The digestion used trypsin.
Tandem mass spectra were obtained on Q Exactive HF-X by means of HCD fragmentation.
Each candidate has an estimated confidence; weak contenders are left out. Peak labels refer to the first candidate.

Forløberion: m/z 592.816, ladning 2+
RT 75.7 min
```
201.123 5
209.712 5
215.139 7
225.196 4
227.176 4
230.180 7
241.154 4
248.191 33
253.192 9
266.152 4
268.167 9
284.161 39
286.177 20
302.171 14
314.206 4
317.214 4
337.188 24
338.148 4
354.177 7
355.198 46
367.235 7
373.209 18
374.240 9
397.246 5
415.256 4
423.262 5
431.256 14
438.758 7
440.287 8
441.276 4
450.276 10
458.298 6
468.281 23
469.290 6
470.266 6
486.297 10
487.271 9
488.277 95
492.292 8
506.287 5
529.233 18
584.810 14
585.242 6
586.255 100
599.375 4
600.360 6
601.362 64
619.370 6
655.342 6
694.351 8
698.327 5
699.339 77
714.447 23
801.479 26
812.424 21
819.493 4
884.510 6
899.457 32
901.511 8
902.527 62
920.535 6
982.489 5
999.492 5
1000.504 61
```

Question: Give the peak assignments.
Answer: y2 +PK[Label:2H(4)] (248.19), y5 +GGS[Phospho] (529.23), y6 +G (586.26), y7 +L (699.34), y8 +L (812.42), y9 +S (899.46), y10 +T (1000.50), b3 +AIT (286.18), b4 +S (373.21), b5 +L (486.30), b6 +L (599.38), y2-H2O (230.18), y3-H3PO4 (317.21), y5-H3PO4 (431.26), y6-H3PO4 (488.28), y7-H3PO4 (601.36), y8-H3PO4 (714.45), y9-H3PO4 (801.48), y10-H3PO4 (902.53), y10-H2O (982.49), b3-H2O (268.17), b4-H2O (355.20), b5-H2O (468.28), a5 (458.30), internal SL (201.12), internal IT (215.14), internal LL (227.18), internal ITS-H2O (284.16), internal ITS (302.17), internal SLL (314.21), internal ITSL (415.26)

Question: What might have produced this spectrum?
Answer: AITSLLGGGS[Phospho]PK[Label:2H(4)], probability 0.99

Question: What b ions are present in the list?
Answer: b3, b4, b5 and b6.

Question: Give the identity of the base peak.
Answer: m/z 586.255 is identified as y6, representing the last 6 residues (GGGSPK), charge 1+.